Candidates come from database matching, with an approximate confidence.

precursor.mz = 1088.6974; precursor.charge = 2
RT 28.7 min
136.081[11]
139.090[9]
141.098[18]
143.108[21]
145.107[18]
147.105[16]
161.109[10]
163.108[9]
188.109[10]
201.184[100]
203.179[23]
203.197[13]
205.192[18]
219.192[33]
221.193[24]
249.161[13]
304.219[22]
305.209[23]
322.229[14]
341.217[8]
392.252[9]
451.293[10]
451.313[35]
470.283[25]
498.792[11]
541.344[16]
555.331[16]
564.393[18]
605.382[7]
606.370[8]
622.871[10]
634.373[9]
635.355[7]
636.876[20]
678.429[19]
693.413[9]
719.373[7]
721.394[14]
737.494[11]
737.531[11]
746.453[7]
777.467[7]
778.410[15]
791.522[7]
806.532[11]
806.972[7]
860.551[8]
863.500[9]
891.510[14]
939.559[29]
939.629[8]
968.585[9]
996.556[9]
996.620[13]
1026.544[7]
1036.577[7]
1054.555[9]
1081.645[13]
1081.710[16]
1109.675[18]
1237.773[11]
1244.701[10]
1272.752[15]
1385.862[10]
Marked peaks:
| m/z | ion |
|---|---|
| 451.31 | y1 |
| 564.39 | y2 |
| 678.43 | y3 |
| 791.52 | y4 |
| 1237.77 | y8 |
| 737.49 | b1 |
| 939.56 | b3 |
| 1109.68 | b5 |
| 555.33 | b5(2+) |
| 1272.75 | b6 |
| 636.88 | b6(2+) |
| 693.41 | b7(2+) |
| 806.97 | b9(2+) |
| 863.50 | b10(2+) |
| 806.53 | b2-18 |
| 305.21 | cleaved tag |
Candidates: {"(itraq8)-K(itraq8)SDGIYIINLK(itraq8)": "99%"}
Mods: an iTRAQ 8-plex tag on the N-terminus, an iTRAQ 8-plex tag on K1 and an iTRAQ 8-plex tag on K11; Elemental formula: C79[13C]21H170N23[15N]3O26; Monoisotopic mass: 2175.3395 Da; Mass error: +18.7 ppm; Share of listed intensity explained: 27%; Backbone bonds with an ion: 8 of 10; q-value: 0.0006; Order taken from the database: S2-D3, G4-I5

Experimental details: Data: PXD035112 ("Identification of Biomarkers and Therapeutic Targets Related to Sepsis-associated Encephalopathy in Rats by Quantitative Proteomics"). The origin of the sample is Rattus norvegicus. The study looks for brain proteins altered in sepsis-associated encephalopathy in a rat model. Rats got cecal ligation and puncture (CLP) or sham surgery, whole brains were taken 24 h later, and pooled brain lysates from both groups were compared by isobaric-labelled quantitative proteomics. Conditions of this sample: strain: Sprague-Dawley; material: whole brain tissue; time: 24 h after surgery; mixed groups: cecal ligation and puncture sepsis and sham surgery. Cleaved with trypsin. Run on TripleTOF 5600.